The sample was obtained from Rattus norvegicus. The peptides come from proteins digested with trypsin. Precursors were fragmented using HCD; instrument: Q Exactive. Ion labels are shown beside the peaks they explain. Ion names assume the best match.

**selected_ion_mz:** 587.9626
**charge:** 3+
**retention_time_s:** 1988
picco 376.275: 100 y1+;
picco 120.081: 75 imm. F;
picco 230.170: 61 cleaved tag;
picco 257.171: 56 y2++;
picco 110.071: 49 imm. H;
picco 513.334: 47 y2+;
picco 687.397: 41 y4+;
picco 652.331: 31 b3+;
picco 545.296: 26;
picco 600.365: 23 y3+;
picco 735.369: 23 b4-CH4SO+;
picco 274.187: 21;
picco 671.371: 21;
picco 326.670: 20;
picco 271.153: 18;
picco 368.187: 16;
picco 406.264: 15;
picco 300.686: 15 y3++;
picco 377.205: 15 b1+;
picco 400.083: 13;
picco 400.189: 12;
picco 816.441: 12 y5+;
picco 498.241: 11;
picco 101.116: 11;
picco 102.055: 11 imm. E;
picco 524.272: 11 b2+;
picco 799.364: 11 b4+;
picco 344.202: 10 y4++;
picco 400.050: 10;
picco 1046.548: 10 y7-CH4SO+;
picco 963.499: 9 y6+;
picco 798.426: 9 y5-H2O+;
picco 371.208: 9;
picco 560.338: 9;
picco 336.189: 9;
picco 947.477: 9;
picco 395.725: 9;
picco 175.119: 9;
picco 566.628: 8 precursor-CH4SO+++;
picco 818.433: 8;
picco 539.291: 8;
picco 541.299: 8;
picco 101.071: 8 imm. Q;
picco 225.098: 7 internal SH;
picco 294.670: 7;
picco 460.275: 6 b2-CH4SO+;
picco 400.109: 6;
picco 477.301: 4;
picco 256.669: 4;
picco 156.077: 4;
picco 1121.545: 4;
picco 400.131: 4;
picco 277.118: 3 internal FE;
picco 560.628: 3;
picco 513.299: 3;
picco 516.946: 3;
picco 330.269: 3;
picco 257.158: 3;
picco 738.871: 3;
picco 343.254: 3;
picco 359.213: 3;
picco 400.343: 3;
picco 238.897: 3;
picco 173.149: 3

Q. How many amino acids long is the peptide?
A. It contains 10 residues.

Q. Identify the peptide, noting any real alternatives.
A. (tmt)-M(ox)FQM(ox)FESSHK(tmt)
Chance of being right: 0.99